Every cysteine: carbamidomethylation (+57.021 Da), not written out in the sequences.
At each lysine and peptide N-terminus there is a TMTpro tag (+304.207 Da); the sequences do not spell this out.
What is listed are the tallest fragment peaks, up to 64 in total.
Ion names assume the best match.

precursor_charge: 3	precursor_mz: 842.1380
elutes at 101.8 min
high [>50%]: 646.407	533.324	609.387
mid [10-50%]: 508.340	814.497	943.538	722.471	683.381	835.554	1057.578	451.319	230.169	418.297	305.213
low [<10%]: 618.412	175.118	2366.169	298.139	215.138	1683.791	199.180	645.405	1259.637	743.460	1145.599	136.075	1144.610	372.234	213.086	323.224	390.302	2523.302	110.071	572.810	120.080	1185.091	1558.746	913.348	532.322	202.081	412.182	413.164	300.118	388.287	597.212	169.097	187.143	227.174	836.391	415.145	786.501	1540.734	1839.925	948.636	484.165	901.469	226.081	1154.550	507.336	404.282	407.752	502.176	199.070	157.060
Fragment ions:
PA internal: 169.097
TI-28 internal: 187.143
II-28 internal: 199.180
NS internal: 202.081
TI internal: 215.138
II internal: 227.174
PAE internal: 298.139
tag ion: 305.213
a1: 390.302
PAEN internal: 412.182
b1: 418.297
y1: 451.319
y2: 508.340
b2: 533.324
y3: 609.387
a3: 618.412
b3: 646.407
y4: 722.471
b4: 743.460
a5: 786.501
b5: 814.497
y5: 835.554
b6: 943.538
y6: 948.636
b7: 1057.578
b8: 1144.610
b9: 1259.637
b12-18: 1558.746
Top hit: IDLPAENSN(+0.98)SETIIITGK
Certainty: 98%
Alternatives: none close
Mods: deamidation on N9 | Mass error: -0.3 ppm | Bonds covered: 15 of 17 | Taxon: Mus musculus

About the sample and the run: Taxon: Mus musculus. Sample conditions: material: chondrocytes; extract: total protein (unenriched); fraction: 11. Peptides were produced with trypsin as the protease. The instrument used was Orbitrap Fusion Lumos.